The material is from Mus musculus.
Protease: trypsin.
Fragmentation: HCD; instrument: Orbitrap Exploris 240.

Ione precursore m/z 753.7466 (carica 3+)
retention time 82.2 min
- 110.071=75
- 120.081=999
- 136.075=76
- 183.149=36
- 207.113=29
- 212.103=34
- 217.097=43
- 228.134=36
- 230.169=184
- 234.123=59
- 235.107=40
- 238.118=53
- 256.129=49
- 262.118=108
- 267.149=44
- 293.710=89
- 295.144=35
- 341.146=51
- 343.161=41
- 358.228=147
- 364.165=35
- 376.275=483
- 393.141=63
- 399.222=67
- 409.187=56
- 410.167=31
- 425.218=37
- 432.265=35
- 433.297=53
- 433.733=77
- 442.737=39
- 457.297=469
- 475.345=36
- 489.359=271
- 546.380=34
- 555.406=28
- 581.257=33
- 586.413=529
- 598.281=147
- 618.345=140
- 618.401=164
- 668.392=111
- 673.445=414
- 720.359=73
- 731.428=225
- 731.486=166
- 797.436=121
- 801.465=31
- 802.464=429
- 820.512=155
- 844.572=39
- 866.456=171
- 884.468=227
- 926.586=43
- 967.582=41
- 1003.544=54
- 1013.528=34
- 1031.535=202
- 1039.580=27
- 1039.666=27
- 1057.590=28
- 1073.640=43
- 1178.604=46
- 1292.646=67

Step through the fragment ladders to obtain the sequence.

The precursor at m/z 753.7466, charge 3+, has a neutral mass of 2258.218 Da.

In the y series, reading runs from the C-terminus and begins at water plus a proton (19.018):
y1 376.275: +357.257 = K(+229.16)
y2 489.359: +113.084 = L/I
y3 586.413: +97.054 = P
y4 673.445: +87.032 = S
y5 820.512: +147.067 = F
y6 967.582: +147.070 = F
Subtract the last y ion from the whole peptide (MH+): 1291.64 = a gap (residues unknown)

b series, N-terminal residue first, counted from a proton (1.007):
b1 358.228: +357.221 = Q with the terminal +229.16
b2 457.297: +99.069 = V
b4 668.392: +211.095 = a gap that could be N + P
b5 797.436: +129.044 = E
b6 884.468: +87.032 = S
b7 1031.535: +147.067 = F
b8 1178.604: +147.069 = F
b9 1292.646: +114.042 = N

So far the sequence reads [+229.1629]-QV{211.095}ESFFNFFSPLK[+229.1629], with masses in place of the unread parts. L = Leu or Ile.

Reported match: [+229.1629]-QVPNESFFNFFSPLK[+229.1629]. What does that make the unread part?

The gap of 211.095 is PN, calculated 211.096.
Its calculated mass is 2258.214 Da, and the precursor gives 2258.218.

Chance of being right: 0.99
Annotation: y1 (376.28), y2 (489.36), y3 (586.41), y3²⁺ (293.71), y4 (673.45), y5 (820.51), y6 (967.58), b1 (358.23), b2 (457.30), b4 (668.39), b5 (797.44), b6 (884.47), b7 (1031.54), b8 (1178.60), b9 (1292.65), b6-H2O (866.46), b7-H2O (1013.53), a7 (1003.54), int SF-CO (207.11), int PN (212.10), int SF-H2O (217.10), int FN-CO (234.12), int SF (235.11), int FN (262.12), int FF-CO (267.15), int FF (295.14), int PNE (341.15), int FFN (409.19), immonium F (120.08), intact tag (230.17)